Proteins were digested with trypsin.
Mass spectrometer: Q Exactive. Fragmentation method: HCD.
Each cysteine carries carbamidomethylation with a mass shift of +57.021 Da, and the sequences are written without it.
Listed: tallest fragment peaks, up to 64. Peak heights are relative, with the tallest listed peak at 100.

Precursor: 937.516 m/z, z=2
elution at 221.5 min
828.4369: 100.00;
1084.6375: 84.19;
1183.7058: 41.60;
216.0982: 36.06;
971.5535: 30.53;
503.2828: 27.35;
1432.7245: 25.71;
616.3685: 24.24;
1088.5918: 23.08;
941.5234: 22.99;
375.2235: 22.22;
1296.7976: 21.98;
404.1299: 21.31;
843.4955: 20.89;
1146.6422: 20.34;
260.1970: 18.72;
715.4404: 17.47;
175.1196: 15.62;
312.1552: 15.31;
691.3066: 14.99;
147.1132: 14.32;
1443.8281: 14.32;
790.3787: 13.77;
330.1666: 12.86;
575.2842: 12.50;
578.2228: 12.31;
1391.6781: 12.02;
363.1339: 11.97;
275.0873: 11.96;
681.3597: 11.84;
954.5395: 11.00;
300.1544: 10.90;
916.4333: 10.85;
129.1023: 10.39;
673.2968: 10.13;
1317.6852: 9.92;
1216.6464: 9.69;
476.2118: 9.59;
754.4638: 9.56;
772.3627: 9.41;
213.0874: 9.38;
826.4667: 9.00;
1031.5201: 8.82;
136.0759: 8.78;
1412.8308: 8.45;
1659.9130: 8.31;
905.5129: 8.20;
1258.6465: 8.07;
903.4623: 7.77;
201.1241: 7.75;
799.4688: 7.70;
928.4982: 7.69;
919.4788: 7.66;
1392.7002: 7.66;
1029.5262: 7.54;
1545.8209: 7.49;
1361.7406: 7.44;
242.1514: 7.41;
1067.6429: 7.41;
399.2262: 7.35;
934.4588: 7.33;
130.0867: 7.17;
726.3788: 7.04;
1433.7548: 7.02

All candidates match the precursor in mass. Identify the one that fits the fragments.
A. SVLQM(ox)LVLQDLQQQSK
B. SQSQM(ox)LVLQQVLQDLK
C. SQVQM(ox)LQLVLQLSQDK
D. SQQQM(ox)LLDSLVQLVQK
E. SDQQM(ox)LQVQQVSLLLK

Answer: B
Per candidate, the matched b and y ions number 2 for A, 19 for B, 2 for C, 2 for D and 2 for E.

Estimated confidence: probable
Marked peaks: 1084.6375 -> y9, 1183.7058 -> y10, 216.0982 -> b2, 971.5535 -> y8, 503.2828 -> y4, 616.3685 -> y5, 375.2235 -> y3, 1296.7976 -> y11, 843.4955 -> y7, 260.1970 -> y2, 715.4404 -> y6, 691.3066 -> b6, 147.1132 -> y1, 1443.8281 -> y12, 790.3787 -> b7, 578.2228 -> b5, 363.1339 -> int(SQM(ox)), 129.1023 -> y1-H2O, 673.2968 -> b6-H2O, 772.3627 -> b7-H2O, 826.4667 -> y7-NH3, 1031.5201 -> b9, 905.5129 -> precursor-CH4SO^2, 1258.6465 -> b11, 903.4623 -> b8, 928.4982 -> precursor-H2O^2, 242.1514 -> int(LQ), 130.0867 -> y1-NH3, 726.3788 -> b7-CH4SO